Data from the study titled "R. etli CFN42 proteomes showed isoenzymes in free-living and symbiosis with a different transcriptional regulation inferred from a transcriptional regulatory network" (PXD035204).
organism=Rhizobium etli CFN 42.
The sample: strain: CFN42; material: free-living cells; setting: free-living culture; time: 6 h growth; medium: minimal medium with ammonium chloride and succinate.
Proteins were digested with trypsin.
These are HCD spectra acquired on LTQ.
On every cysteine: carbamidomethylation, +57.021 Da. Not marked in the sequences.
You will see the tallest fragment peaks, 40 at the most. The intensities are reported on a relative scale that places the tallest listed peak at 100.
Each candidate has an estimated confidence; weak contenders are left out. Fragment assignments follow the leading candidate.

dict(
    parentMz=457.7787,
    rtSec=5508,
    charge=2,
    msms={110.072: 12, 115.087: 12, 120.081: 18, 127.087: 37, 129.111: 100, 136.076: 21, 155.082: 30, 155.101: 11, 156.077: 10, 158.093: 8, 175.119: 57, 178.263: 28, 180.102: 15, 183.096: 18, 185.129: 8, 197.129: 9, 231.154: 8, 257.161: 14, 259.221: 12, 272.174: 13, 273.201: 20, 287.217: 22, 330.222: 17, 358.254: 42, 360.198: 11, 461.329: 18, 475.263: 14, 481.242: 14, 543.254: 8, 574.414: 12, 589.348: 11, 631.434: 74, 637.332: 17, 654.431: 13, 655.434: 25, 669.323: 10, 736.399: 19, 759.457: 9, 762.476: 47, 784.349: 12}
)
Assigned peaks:
  175.119 y1 +R
  654.431 y6
  158.093 y1-NH3
  257.161 y2-NH3
  197.129 b2-CH4SO
Top hit: LM(ox)ALVPVR
Confidence: 0.90
Chemical formula: C41H75N11O10S | Intensity explained: 12% | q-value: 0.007